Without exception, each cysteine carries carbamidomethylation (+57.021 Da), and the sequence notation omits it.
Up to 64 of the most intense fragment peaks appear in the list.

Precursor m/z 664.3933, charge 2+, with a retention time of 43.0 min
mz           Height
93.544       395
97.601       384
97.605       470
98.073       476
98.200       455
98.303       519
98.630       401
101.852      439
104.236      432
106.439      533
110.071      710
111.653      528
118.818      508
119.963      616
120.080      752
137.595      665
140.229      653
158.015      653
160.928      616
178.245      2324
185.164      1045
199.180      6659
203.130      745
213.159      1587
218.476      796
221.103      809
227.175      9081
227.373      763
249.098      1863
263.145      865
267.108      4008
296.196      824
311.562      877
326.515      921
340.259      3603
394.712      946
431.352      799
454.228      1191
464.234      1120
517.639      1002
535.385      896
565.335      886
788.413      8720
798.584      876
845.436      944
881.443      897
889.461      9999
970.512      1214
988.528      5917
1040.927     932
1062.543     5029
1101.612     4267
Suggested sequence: LLLVTPNIETSK (confidence 0.90)
Formula: C60H106N14O19; Calculated mass: 1326.7759 Da; Precursor error: -2.9 ppm; Cleavages seen: 5 of 11; Order taken from the database: P6-I8, E9-K12
Matched peaks: 185.164 -> int. LV-CO, 199.180 -> a2, 213.159 -> int. LV, 227.175 -> b2, 340.259 -> b3, 394.712 -> y7^2, 454.228 -> int. PNIE, 464.234 -> y4, 788.413 -> y7, 889.461 -> y8, 970.512 -> y9-H2O, 988.528 -> y9, 1101.612 -> y10

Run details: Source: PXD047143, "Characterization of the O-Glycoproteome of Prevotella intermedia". This sample is of Prevotella intermedia ATCC 25611 = DSM 20706 origin. Experimental condition: strain: ATCC 25611. For digestion, trypsin was used. Acquisition instrument: Orbitrap Fusion Lumos.